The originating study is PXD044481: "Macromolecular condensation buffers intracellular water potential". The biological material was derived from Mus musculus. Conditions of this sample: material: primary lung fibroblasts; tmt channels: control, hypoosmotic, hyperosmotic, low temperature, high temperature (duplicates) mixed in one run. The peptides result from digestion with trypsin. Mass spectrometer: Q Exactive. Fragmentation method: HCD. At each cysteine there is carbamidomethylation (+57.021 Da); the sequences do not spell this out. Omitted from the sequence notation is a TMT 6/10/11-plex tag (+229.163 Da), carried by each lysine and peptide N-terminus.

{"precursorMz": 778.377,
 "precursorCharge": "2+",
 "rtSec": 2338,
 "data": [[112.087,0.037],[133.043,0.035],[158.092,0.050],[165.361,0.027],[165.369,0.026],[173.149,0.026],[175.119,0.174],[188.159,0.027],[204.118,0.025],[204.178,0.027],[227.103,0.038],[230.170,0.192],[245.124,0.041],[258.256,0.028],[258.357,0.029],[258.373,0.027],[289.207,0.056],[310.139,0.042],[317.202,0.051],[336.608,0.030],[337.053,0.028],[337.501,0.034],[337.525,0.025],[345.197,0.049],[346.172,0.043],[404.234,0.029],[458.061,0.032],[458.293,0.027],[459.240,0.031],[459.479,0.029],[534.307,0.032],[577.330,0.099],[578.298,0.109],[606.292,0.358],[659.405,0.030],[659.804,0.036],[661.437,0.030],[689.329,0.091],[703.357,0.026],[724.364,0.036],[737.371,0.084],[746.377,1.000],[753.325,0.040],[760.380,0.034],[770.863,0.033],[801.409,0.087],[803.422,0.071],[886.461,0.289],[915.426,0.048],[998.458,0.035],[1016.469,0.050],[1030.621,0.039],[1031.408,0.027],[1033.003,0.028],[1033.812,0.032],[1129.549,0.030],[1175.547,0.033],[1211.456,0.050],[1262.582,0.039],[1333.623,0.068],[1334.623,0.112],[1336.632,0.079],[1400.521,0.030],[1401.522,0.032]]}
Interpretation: SSSDM[Oxidation]PETITSR (high, 99%)
Modified residues: oxidation on M5
Elemental formula: C59[13C]4H107N16[15N]O26S
Monoisotopic mass: 1554.7398 Da
Matched intensity: 64%
Backbone bonds with an ion: 6 of 11
Measured neutral mass: 1554.739 Da
Stretches of unproven order: S3-D4, P6-E7, T8-S11
Annotation:
  746.38 p-CH4SO++
  606.29 b4+
  886.46 y8-CH4SO+
  230.17 cleaved tag
  175.12 y1+
  578.30 a4+
  577.33 y5+
  689.33 b5-CH4SO+
  803.42 y7+
  289.21 a1+
  317.20 b1+
  158.09 y1-NH3+
  1016.47 b8-CH4SO+
  915.43 b7-CH4SO+
  346.17 y3-NH3+
  245.12 y2-NH3+
  753.33 b5+
  112.09 immonium R-NH3
  1175.55 b9-H2O+
  1129.55 b9-CH4SO+
  404.23 b2+